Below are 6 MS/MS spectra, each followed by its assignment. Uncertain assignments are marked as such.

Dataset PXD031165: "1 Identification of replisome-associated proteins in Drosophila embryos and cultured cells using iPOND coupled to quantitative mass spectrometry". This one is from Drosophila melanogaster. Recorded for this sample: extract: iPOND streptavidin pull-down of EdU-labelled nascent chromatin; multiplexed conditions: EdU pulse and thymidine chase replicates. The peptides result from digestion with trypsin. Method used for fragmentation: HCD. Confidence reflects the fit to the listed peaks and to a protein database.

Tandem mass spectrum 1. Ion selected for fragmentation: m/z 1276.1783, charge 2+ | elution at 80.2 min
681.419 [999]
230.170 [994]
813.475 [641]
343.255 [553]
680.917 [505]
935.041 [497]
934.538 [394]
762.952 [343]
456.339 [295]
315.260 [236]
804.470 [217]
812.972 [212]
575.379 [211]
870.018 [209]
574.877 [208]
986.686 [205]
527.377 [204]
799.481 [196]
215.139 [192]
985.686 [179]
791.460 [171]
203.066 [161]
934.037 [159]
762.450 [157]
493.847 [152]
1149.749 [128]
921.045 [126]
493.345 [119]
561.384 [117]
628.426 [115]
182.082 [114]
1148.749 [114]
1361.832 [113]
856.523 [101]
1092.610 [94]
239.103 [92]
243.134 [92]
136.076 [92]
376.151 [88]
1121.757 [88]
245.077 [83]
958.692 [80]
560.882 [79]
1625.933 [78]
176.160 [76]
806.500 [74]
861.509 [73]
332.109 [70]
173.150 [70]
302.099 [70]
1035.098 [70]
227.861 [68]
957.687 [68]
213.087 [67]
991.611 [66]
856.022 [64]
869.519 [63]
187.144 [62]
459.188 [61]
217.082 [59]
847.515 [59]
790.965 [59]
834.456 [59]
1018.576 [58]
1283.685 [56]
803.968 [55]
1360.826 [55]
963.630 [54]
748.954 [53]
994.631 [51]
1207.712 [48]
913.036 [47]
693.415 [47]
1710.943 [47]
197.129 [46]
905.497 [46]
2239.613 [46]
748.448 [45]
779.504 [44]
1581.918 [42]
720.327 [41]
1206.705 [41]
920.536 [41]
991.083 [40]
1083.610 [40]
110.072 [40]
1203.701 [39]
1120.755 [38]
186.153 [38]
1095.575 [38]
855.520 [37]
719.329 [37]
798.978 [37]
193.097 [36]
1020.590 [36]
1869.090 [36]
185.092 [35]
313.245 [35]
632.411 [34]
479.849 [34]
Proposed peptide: [+229.1629]-ILATK[+229.1629]YPDYTIEISDEGY as its M+2 isotope (almost certain, 99%)
Modified residues: a TMT 6/10/11-plex tag on the N-terminus and a TMT 6/10/11-plex tag on K5 | Molecular formula: C112[13C]8H183N21[15N]2O37 | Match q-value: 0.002
Peaks accounted for: immonium Y at 136.076, y(1) at 182.082, whole tag at 230.170, y(2) at 239.103, int DEG at 302.099, a(1) at 315.260, int SDE at 332.109, b(1) at 343.255, int YPD at 376.151, b(2) at 456.339, b(3) at 527.377, b(4) at 628.426, int ATK[+229.1629]Y at 693.415, int PDYTIE at 719.329, int PDYTIE M+1 at 720.327, b(9)^2 at 762.450, b(9)^2 M+1 at 762.952, b(10)-18^2 at 803.968, b(10)-18^2 M+1 at 804.470, b(10)^2 at 812.972, b(10)^2 M+1 at 813.475, b(11)^2 at 869.519, b(11)^2 M+1 at 870.018, b(12)^2 at 934.037, b(12)^2 M+1 at 934.538, b(12)^2 M+2 at 935.041, a(5) at 957.687, a(5) M+1 at 958.692, b(5) at 985.686, b(5) M+1 at 986.686, a(6) at 1120.755, a(6) M+1 at 1121.757, b(6) at 1148.749, b(6) M+1 at 1149.749, b(8) at 1360.826, b(8) M+1 at 1361.832

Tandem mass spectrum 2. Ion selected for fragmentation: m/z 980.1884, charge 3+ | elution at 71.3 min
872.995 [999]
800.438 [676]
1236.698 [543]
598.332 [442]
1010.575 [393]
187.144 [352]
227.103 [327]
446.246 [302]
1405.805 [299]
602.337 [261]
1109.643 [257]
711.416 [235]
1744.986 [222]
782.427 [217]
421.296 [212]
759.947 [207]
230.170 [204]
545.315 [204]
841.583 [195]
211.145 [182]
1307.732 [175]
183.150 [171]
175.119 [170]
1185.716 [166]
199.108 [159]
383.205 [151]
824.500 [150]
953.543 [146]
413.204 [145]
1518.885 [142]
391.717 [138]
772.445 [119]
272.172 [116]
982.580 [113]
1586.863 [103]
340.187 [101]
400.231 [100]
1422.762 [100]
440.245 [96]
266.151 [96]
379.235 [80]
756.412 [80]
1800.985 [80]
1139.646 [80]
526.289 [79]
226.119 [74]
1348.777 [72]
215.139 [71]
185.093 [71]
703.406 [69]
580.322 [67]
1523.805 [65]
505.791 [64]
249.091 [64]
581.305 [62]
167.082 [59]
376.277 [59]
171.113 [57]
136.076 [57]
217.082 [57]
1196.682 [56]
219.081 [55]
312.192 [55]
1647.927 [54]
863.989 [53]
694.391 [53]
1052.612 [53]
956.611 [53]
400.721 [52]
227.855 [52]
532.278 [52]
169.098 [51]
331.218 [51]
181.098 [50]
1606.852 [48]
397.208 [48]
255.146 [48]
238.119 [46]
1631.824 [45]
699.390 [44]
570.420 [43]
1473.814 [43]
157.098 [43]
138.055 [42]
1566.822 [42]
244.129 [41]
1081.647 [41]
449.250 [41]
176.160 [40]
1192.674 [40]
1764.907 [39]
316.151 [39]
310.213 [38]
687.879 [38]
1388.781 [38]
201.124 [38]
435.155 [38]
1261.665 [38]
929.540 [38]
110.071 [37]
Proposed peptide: [+229.1629]-TDVGPTPIVSAM[+15.9949]TDAPSVEILPTPQR as its M+1 isotope (highly likely, 95%)
Modified residues: a TMT 6/10/11-plex tag on the N-terminus and oxidation on M12 | Molecular formula: C125[13C]4H214N31[15N]O43S | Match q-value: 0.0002
Peaks accounted for: int VG at 157.098, int PS-18 at 167.082, int AP at 169.098, int PT-28 at 171.113, y(1) at 175.119, int PT-18 at 181.098, int PI-28 at 183.150, int PS at 185.093, int PT at 199.108, int PI at 211.145, int TD at 217.082, int AM[+15.9949] at 219.081, int PQ at 226.119, whole tag at 230.170, int M[+15.9949]T at 249.091, int PIV at 310.213, int TPI at 312.192, int SVE at 316.151, b(1) at 331.218, y(3)-17 at 383.205, y(3) at 400.231, int PSVE at 413.204, int AM[+15.9949]TD at 435.155, b(2) at 446.246, int PSVEI at 526.289, b(3) at 545.315, y(5)-18 at 580.322, y(5)-17 at 581.305, y(5) at 598.332, b(4) at 602.337, y(6)-17 at 694.391, b(5) at 699.390, y(6) at 711.416, a(6) at 772.445, b(6)-18 at 782.427, b(6) at 800.438, y(7) at 824.500, y(8) at 953.543, a(8) at 982.580, b(8) at 1010.575, y(9) at 1052.612, a(9) at 1081.647, b(9) at 1109.643, y(10) at 1139.646, b(10) at 1196.682, y(11) at 1236.698, y(12) at 1307.732, y(13) at 1422.762, y(14) at 1523.805, b(14)-64 at 1566.822, y(15)-64 at 1606.852, y(17)-64 at 1764.907

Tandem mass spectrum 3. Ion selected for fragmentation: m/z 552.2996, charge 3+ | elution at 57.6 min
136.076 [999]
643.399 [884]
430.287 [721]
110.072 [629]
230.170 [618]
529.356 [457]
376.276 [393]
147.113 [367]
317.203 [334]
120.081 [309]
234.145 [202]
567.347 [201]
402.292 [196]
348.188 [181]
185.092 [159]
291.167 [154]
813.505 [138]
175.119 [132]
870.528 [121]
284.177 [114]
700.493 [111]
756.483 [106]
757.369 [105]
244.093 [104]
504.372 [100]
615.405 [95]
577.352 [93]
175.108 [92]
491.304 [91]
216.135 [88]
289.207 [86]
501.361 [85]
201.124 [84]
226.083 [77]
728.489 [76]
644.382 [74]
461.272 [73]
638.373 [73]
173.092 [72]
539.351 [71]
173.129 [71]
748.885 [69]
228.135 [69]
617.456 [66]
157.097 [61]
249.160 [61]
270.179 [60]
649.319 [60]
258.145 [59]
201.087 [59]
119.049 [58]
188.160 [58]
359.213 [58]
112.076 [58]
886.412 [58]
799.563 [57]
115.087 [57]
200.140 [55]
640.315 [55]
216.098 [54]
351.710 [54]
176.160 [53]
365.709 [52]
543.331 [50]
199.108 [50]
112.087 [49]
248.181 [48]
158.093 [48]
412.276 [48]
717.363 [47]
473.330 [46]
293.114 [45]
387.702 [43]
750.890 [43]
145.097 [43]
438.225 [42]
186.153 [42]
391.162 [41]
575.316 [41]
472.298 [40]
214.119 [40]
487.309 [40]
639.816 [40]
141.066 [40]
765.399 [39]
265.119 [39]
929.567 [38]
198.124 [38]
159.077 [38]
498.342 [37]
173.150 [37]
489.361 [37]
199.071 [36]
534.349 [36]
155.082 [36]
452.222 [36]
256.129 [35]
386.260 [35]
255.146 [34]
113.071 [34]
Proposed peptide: [+229.1629]-ESGRDELFDK[+229.1629] as its M+1 isotope (more likely than not, 65%)
Peaks accounted for: immonium R-17 at 112.087, immonium F at 120.081, whole tag at 230.170, b(1) at 359.213, y(1) at 376.276, b(5)^2 at 387.702, b(6)^2 at 452.222, y(2) at 491.304, y(3) at 638.373, b(9)^2 at 639.816, b(9)^2 M+1 at 640.315, b(5)-17 at 757.369, b(6)-17 at 886.412

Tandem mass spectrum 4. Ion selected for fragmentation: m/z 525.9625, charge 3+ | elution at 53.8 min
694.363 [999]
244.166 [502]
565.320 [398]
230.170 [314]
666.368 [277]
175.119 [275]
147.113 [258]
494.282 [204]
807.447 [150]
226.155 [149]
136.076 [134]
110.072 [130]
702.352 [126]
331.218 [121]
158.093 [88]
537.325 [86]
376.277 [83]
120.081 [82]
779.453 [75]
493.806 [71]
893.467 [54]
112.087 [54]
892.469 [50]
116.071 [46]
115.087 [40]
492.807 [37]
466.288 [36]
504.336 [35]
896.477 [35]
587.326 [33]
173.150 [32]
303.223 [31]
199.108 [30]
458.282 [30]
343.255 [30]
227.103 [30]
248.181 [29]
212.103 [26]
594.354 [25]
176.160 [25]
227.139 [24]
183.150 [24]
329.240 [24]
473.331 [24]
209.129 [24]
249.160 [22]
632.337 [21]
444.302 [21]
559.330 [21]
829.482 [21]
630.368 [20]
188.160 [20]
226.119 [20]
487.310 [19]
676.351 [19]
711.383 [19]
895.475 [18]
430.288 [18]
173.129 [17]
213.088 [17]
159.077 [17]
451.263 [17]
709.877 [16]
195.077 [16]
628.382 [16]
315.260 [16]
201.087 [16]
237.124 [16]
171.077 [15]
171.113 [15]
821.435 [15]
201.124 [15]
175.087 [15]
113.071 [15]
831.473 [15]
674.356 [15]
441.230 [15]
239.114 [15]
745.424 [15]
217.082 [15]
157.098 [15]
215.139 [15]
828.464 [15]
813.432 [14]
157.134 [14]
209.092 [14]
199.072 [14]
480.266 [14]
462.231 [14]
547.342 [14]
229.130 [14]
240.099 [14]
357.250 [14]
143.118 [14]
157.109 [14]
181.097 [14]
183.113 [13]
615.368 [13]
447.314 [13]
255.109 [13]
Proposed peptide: [+229.1629]-ISEDRLAVTGER as its M+1 isotope (highly likely, 90%)
Modified residues: a TMT 6/10/11-plex tag on the N-terminus | Molecular formula: C63[13C]4H116N19[15N]O23 | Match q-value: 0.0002
Peaks accounted for: immonium R-17 at 112.087, y(1)-18 at 157.109, y(1)-17 at 158.093, y(1) at 175.119, y(3)^2 at 181.097, whole tag at 230.170, a(1) at 315.260, b(1) at 343.255, b(2) at 430.288, y(8)^2 at 451.263, y(4) at 462.231, b(3) at 559.330, y(6) at 632.337, b(4) at 674.356, y(7) at 745.424, b(5)-17 at 813.432

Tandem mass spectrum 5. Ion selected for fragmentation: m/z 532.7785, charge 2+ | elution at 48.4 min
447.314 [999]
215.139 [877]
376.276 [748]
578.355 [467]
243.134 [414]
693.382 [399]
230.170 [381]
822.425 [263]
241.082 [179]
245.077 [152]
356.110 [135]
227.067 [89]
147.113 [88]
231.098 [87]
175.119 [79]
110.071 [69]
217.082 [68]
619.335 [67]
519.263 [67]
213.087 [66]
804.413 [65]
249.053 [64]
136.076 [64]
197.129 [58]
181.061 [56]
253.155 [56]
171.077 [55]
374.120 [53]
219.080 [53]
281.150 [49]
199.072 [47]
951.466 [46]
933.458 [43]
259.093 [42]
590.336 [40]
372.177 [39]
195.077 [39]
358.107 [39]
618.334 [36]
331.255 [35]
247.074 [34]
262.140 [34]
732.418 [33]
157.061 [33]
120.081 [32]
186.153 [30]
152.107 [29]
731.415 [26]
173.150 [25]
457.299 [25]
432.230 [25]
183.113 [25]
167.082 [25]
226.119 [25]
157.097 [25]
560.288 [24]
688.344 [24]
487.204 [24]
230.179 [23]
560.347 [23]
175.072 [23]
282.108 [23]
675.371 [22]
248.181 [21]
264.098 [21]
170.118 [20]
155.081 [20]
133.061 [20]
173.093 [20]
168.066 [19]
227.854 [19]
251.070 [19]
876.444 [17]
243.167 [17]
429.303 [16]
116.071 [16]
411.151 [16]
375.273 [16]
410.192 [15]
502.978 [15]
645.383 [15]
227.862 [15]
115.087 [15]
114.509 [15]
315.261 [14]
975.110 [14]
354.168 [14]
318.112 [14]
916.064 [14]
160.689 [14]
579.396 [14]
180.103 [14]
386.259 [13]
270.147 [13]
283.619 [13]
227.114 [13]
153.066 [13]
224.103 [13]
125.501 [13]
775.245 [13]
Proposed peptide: LEEDMAK[+229.1629] (almost certain, 99%)
Modified residues: a TMT 6/10/11-plex tag on K7 | Molecular formula: C42[13C]4H78N9[15N]O16S | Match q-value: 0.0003
Peaks accounted for: a(2) at 215.139, int ED-28 at 217.082, int DM-28 at 219.080, int ED-18 at 227.067, whole tag at 230.170, int EE-28 at 231.098, int EE-18 at 241.082, b(2) at 243.134, int ED at 245.077, int DM at 247.074, int EE at 259.093, int DMA at 318.112, b(3)-18 at 354.168, int EED-18 at 356.110, b(3) at 372.177, int EED at 374.120, y(1) at 376.276, y(2)-18 at 429.303, y(2) at 447.314, b(4) at 487.204, y(3)-18 at 560.347, y(3) at 578.355, y(4)-18 at 675.371, y(4) at 693.382, y(5)-18 at 804.413, y(5) at 822.425, y(6)-18 at 933.458, y(6) at 951.466

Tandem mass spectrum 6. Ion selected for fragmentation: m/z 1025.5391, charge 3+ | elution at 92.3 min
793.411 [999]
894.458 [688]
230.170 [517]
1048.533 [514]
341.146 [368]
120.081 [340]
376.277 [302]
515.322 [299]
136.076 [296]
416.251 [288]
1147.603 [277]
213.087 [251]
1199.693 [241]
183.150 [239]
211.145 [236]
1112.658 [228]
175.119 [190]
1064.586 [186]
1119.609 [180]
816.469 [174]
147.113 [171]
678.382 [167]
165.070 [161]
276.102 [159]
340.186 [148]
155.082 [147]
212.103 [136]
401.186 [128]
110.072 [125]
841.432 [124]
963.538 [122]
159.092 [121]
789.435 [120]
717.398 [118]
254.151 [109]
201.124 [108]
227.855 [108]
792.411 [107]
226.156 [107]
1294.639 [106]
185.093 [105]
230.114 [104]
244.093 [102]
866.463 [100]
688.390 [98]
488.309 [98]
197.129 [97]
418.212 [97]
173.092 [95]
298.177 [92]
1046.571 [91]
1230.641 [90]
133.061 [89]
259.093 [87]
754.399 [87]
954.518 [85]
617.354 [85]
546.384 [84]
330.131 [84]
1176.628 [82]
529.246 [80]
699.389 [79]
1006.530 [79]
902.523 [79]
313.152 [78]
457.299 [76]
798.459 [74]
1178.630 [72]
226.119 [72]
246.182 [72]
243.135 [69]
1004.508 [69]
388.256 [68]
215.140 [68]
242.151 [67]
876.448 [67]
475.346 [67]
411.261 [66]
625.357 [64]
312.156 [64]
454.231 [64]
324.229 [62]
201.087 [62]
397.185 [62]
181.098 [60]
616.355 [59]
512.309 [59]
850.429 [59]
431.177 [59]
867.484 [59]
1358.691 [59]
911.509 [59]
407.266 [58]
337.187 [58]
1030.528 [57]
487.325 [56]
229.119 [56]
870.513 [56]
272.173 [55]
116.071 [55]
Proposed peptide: [+229.1629]-DVATTVFTPLEYAC[+57.0215]VGLSEEDAVK[+229.1629] as its M+2 isotope (highly likely, 90%)
Modified residues: a TMT 6/10/11-plex tag on the N-terminus, carbamidomethylation on C14 and a TMT 6/10/11-plex tag on K24 | Molecular formula: C131[13C]8H220N28[15N]2O45S | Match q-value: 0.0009
Peaks accounted for: immonium F at 120.081, immonium Y at 136.076, whole tag at 230.170, y(1) at 376.277, y(2) at 475.346, y(3) at 546.384, b(4) at 616.355, b(4) M+1 at 617.354, b(5)-18 at 699.389, b(5) at 717.398, b(6)-18 at 798.459, b(6) at 816.469, b(7) at 963.538, y(7) at 1006.530, b(8)-18 at 1046.571, b(8) at 1064.586, y(8) at 1119.609, y(9) at 1176.628